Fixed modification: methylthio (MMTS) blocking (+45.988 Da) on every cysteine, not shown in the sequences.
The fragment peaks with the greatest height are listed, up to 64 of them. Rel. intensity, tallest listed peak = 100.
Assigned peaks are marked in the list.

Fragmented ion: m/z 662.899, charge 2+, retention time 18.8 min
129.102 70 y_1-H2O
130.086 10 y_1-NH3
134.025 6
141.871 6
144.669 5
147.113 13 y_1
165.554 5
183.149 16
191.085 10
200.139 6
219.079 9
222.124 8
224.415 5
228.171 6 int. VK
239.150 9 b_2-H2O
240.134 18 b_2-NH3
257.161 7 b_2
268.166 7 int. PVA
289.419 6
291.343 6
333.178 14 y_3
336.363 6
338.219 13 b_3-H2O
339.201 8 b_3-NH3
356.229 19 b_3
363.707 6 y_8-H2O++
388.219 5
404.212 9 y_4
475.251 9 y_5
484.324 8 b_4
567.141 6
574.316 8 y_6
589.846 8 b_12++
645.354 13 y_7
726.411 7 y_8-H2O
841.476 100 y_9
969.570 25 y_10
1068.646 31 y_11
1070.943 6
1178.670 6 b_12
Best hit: KQVKPVAVAAGEK, high
Formula: C59H105N17O17 | Order taken from the database: K1-Q2, P5-V6, G11-E12

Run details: Source species: Marchantia polymorpha. Digestion enzyme: trypsin. Precursors were fragmented using HCD; instrument: Orbitrap Exploris 480.